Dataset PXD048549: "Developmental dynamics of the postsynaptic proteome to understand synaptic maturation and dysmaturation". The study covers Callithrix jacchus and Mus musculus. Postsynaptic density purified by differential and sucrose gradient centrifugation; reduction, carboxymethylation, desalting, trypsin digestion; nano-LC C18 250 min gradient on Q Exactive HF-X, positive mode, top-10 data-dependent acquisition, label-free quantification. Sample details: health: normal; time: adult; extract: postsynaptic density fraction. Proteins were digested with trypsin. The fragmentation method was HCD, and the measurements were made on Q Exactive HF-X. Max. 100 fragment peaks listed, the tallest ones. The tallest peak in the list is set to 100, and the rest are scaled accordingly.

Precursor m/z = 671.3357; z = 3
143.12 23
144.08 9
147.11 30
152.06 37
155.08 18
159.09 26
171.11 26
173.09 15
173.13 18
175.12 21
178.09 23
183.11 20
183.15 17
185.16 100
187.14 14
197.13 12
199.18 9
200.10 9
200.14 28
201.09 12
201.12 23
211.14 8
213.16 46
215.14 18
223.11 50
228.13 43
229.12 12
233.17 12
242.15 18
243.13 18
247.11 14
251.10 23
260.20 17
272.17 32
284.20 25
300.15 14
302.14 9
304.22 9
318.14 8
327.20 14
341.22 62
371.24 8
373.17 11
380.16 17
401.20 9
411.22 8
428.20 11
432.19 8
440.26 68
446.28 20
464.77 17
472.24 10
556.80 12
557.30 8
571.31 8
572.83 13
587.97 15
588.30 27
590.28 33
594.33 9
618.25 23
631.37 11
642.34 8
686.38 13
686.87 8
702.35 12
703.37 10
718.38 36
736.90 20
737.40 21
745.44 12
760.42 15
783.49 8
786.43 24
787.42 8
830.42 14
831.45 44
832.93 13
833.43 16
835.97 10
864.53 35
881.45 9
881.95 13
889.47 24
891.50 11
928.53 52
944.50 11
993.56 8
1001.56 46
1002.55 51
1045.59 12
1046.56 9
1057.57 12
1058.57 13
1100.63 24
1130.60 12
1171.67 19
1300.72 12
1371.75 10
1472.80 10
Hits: {"YSPGYNADVGDKWIWLK": "90%"}
Modified residues: none | Monoisotopic mass: 2010.9840 Da | Precursor error: +0.6 ppm | Intensity explained: 15% | Bonds covered: 8 of 16 | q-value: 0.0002 | Protein: NADH dehydrogenase [ubiquinone] 1 alpha subcomplex subunit 10, mitochondrial (NDUFA10, U3DL36) | Precursor neutral mass: 2010.985 Da | Residues whose order the peaks leave open: Y1-S2, G4-D8, G10-K12, W13-I14
Identified fragments:
| m/z | ion |
|---|---|
| 223.11 | a2 |
| 147.11 | y1 |
| 588.30 | y15+++ M+1 |
| 159.09 | imm. W |
| 251.10 | b2 |
| 446.28 | y3 |
| 260.20 | y2 |
| 833.43 | y14++ M+1 |
| 587.97 | y15+++ |
| 572.83 | y9++ |
| 881.95 | y15++ M+1 |
| 832.93 | y14++ |
| 745.44 | y5 |
| 1045.59 | y8 |
| 881.45 | y15++ |
Probable second peptide in the scan: VLQLEEELTLR (2+, m/z 671.89): y1 175.12, b2 213.16, b3 341.22, y5 631.37, y6 760.42, y9 1130.60